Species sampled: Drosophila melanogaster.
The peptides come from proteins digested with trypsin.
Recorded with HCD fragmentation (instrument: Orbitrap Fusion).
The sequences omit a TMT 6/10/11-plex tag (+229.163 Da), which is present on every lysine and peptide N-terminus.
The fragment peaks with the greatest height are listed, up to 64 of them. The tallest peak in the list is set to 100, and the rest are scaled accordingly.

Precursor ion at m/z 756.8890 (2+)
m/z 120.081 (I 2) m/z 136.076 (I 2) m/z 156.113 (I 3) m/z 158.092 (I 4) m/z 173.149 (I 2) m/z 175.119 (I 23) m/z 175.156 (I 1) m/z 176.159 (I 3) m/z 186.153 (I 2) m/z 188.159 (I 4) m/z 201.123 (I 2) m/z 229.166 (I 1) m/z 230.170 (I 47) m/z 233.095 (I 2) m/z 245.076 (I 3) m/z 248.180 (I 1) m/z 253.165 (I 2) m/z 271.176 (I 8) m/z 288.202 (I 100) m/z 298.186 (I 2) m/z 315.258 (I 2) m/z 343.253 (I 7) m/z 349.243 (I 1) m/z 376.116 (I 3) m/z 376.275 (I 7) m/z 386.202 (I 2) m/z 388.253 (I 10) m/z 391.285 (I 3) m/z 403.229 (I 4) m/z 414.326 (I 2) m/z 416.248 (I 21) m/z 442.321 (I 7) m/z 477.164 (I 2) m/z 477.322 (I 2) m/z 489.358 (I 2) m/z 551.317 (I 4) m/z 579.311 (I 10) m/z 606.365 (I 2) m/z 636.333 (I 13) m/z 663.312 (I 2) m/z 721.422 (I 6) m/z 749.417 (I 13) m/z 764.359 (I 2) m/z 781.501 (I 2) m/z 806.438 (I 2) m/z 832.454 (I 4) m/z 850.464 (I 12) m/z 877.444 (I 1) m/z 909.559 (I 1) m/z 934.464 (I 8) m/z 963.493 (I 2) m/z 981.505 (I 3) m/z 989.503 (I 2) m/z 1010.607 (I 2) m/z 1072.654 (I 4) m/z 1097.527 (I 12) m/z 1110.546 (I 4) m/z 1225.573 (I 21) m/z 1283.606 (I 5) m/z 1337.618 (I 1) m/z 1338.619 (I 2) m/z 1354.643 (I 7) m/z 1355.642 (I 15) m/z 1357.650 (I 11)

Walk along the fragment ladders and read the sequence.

The precursor m/z of 756.8890 at charge 2+ translates to a neutral mass of 1511.763 Da.

We read the y series from the C-terminus, starting from water plus a proton (19.018):
y1 175.119: +156.101 = R
y2 288.202: +113.083 = L/I
y3 403.229: +115.027 = D
y5 663.312: +260.083 = maybe E + M; order not shown
y6 764.359: +101.047 = T
y7 877.444: +113.085 = L/I
y8 934.464: +57.020 = G
y9 1097.527: +163.063 = Y
Delta mass, final y ion to intact peptide (MH+): 415.24 = W with the terminal +229.16

b ions: N-terminus first, starting mass one proton (1.007):
b1 416.248: +415.241 = W with the terminal +229.16
b2 579.311: +163.063 = Y
b3 636.333: +57.022 = G
b4 749.417: +113.084 = L/I
b5 850.464: +101.047 = T
b6 981.505: +131.041 = M
b7 1110.546: +129.041 = E
b8 1225.573: +115.027 = D
Gap from the last b ion to MH+ - H2O: 269.19 = maybe L/I + R; order not shown

Answer: the peptide is WYGLTMEDIR, with calculated mass 1511.765 Da. Telling L from I takes more than these masses.

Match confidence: 0.99
Peak identities: 175.119 -> y1, 288.202 -> y2, 403.229 -> y3, 663.312 -> y5, 764.359 -> y6, 877.444 -> y7, 934.464 -> y8, 1097.527 -> y9, 416.248 -> b1, 579.311 -> b2, 636.333 -> b3, 749.417 -> b4, 850.464 -> b5, 981.505 -> b6, 1110.546 -> b7, 1225.573 -> b8, 158.092 -> y1-NH3, 271.176 -> y2-NH3, 386.202 -> y3-NH3, 832.454 -> b5-H2O, 963.493 -> b6-H2O, 388.253 -> a1, 551.317 -> a2, 721.422 -> a4, 233.095 -> int. TM, 245.076 -> int. ED, 376.116 -> int. MED, 477.164 -> int. TMED, 136.076 -> immonium Y, 230.170 -> intact tag